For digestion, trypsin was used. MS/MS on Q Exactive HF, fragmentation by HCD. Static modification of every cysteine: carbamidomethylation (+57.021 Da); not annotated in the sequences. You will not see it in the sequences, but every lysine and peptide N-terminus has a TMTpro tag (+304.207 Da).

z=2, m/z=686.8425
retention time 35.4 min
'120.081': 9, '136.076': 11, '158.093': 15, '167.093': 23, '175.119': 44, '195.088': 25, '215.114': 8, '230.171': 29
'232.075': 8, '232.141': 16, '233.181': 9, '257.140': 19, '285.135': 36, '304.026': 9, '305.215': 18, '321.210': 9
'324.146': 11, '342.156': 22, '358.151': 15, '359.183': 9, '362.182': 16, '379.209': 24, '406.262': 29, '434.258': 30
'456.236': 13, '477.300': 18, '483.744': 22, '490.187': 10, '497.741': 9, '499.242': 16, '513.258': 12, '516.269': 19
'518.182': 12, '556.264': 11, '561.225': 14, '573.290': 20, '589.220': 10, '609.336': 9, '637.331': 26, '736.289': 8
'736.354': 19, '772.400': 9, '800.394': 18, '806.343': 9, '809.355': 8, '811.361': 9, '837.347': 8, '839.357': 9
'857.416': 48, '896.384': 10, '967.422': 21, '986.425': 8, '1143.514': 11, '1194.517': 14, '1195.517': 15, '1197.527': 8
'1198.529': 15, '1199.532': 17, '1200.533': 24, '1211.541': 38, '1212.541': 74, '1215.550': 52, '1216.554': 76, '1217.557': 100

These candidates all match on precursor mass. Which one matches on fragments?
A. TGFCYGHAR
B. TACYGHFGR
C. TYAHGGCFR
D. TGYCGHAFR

Candidate B. b and y ions matched: 3 for A, 14 for B, 3 for C and 3 for D.

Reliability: 99%
Fragment ions: {"120.081": "imm F", "136.076": "imm Y", "158.093": "y1-NH3", "175.119": "y1", "215.114": "y2-NH3", "232.141": "y2", "305.215": "tag ion", "342.156": "internal-GHF", "358.151": "internal-YGH", "362.182": "y3-NH3", "379.209": "y3", "406.262": "b1", "477.300": "b2", "497.741": "b6^2+", "499.242": "y4-NH3", "516.269": "y4", "518.182": "internal-CYGH", "556.264": "y5-NH3", "573.290": "y5", "609.336": "a3", "637.331": "b3", "736.354": "y6", "772.400": "a4", "800.394": "b4", "857.416": "b5", "896.384": "y7", "967.422": "y8"}